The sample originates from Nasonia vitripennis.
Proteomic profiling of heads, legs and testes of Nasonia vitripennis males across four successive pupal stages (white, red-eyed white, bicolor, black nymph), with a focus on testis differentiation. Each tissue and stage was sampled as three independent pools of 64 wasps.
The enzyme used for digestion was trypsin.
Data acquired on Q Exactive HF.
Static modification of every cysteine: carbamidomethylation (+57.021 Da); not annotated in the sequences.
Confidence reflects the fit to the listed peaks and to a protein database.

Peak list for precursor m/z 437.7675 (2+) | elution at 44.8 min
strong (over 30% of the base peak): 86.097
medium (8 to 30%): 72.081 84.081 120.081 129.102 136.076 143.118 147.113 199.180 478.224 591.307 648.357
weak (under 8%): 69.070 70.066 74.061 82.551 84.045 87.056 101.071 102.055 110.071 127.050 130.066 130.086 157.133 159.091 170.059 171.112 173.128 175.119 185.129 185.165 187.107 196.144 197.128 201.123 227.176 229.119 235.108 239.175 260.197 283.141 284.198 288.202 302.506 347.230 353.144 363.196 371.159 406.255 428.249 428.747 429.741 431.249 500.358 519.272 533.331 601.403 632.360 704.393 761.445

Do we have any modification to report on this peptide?
Nope.

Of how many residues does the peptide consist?
Number of residues: 8.

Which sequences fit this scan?
IIDVSSIK [99%]

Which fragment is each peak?
147.113: y1, 260.197: y2, 347.230: y3, 533.331: y5, 648.357: y6, 761.445: y7, 227.176: b2, 129.102: y1-18, 130.086: y1-17, 199.180: a2, 173.128: internal-SI-28, 187.107: internal-VS, 201.123: internal-SI, 229.119: internal-ID, 72.081: immonium V, 84.081: immonium K-17, 86.097: immonium L/I
Probably co-isolated: GLLIDTSR, 2+, precursor 437.75. Ions: 171.112: b2, 175.119: y1, 284.198: b3, 363.196: y3, 478.224: y4, 591.307: y5, 704.393: y6